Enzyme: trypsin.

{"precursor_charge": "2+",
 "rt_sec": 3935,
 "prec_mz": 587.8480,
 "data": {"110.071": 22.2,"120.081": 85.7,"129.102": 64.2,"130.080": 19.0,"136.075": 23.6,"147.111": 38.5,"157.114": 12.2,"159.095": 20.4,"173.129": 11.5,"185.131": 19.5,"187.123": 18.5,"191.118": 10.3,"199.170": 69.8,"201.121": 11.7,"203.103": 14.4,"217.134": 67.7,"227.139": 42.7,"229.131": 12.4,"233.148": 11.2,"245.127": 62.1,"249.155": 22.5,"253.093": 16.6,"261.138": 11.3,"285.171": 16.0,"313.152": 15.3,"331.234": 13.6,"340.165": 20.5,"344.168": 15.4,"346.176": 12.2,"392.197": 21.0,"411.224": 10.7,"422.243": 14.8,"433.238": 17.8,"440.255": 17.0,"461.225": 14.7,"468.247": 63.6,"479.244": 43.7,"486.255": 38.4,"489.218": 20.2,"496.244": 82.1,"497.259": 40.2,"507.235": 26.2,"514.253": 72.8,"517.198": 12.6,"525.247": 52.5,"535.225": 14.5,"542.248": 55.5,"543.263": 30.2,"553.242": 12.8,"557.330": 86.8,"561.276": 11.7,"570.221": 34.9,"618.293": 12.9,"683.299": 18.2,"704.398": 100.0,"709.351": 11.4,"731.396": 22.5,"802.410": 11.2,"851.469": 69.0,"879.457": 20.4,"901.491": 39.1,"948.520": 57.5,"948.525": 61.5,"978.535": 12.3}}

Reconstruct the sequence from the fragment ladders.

Neutral mass 1173.681 Da (precursor m/z 587.8480, 2+).

y series, read from the C-terminus, beginning at water plus a proton (19.018):
y1 147.111: +128.093 = K
y3 331.234: +184.123 = a gap that fits A + L/I (order open)
y5 557.330: +226.096 = a gap that fits E + P (order open)
y6 704.398: +147.068 = F
y7 851.469: +147.071 = F
y8 948.520: +97.051 = P
Difference between MH+ and the last y ion: 226.17 = a gap consistent with L/I + L/I

Combined: [226.17 Da]PFF[226.096 Da][184.123 Da]K. These steps give only the mass of each gap.

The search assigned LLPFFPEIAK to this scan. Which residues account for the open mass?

226.17 Da is LL, whose residues add up to 226.168.
226.096 Da is PE, whose residues add up to 226.095.
184.123 Da is IA, whose residues add up to 184.121.
The peptide's calculated mass is 1173.680 Da.

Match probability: 99%
Ion assignments:
imm F: 120.081
y1-H2O: 129.102
y1: 147.111
y2-NH3: 201.121
y3: 331.234
int(PFF): 392.197
int(PEIA): 411.224
y5: 557.330
int(PFFPE): 618.293
y6: 704.398
y7: 851.469
y8: 948.520